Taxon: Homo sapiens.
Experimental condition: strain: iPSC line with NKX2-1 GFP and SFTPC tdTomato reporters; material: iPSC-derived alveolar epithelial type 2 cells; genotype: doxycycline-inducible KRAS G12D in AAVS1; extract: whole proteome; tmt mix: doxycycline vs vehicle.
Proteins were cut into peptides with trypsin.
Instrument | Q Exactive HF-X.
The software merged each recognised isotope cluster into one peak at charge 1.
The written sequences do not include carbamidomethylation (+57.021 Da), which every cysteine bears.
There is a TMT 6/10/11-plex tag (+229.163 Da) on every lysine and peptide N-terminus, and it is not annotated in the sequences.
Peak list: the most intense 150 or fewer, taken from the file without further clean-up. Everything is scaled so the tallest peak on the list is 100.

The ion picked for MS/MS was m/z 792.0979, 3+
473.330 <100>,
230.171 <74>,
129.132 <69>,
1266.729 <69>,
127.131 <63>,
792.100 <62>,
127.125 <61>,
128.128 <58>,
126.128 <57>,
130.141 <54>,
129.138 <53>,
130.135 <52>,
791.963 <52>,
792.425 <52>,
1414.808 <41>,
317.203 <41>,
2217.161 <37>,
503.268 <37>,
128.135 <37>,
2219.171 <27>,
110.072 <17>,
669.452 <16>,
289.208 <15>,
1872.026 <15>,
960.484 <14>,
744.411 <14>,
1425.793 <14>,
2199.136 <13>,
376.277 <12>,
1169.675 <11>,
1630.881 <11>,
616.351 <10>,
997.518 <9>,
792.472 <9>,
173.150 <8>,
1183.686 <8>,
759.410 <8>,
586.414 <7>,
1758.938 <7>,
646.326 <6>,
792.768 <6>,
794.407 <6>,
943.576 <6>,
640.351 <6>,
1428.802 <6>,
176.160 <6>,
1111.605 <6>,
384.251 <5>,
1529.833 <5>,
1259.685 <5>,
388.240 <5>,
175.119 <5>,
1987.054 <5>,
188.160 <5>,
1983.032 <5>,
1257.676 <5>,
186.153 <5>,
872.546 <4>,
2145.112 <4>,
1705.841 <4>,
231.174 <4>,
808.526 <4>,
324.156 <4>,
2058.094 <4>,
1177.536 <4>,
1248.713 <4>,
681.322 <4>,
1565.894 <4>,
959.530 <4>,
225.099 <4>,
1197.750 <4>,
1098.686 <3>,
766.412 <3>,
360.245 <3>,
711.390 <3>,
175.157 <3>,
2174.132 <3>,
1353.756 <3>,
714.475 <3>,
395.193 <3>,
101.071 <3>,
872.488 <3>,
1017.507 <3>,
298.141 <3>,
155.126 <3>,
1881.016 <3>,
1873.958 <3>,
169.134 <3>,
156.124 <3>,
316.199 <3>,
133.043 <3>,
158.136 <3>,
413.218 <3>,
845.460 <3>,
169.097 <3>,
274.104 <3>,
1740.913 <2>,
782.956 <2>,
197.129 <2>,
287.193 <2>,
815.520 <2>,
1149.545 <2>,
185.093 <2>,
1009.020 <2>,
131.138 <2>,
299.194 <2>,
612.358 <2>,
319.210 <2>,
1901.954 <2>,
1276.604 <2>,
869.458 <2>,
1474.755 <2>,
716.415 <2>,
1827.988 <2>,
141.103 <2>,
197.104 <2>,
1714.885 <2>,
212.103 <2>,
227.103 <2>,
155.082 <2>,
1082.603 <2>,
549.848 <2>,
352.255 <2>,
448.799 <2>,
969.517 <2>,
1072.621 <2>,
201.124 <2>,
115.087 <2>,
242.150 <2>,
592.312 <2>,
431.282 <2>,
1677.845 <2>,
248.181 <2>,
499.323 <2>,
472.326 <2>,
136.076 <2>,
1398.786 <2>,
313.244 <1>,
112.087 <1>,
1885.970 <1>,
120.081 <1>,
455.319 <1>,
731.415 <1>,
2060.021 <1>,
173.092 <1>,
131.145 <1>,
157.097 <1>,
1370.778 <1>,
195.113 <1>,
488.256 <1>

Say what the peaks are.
{"376.277": "y1", "473.330": "y2", "669.452": "y4", "448.799": "y6^2", "499.323": "y7^2", "1098.686": "y8", "549.848": "y8^2", "1197.750": "y9", "1414.808": "y11", "1529.833": "y12", "1630.881": "y13", "1758.938": "y14", "1872.026": "y15", "1987.054": "y16", "2058.094": "y17", "317.203": "b1", "388.240": "b2", "503.268": "b3", "616.351": "b4", "744.411": "b5", "845.460": "b6", "960.484": "b7", "1017.507": "b8", "1177.536": "b9", "1276.604": "b10", "1705.841": "b14", "1901.954": "b16", "455.319": "y2-H2O", "808.526": "y5-NH3", "289.208": "a1", "360.245": "a2", "716.415": "a5", "1149.545": "a9", "1677.845": "a14", "1873.958": "a16", "792.100": "p^3", "155.082": "int TA-H2O", "169.134": "int PV-CO", "173.092": "int TA", "197.129": "int PV", "201.124": "int VT", "242.150": "int LQ", "274.104": "int TN[Deamidated]G", "101.071": "imm Q", "112.087": "imm R-NH3", "133.043": "imm C(cam)", "230.171": "intact tag", "126.128": "reporter ion", "127.125": "reporter ion", "127.131": "reporter ion", "128.128": "reporter ion", "128.135": "reporter ion", "129.132": "reporter ion", "129.138": "reporter ion", "130.135": "reporter ion", "130.141": "reporter ion", "131.138": "reporter ion", "131.145": "reporter ion", "231.174": "intact tag+i"}

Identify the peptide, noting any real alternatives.
SADLQTN[Deamidated]GCVTTARPVPK (prob. 99%)

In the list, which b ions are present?
b1, b2, b3, b4, b5, b6, b7, b8, b9, b10, b14 and b16.

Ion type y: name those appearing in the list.
y1, y2, y4, y6, y7, y8, y9, y11, y12, y13, y14, y15, y16 and y17.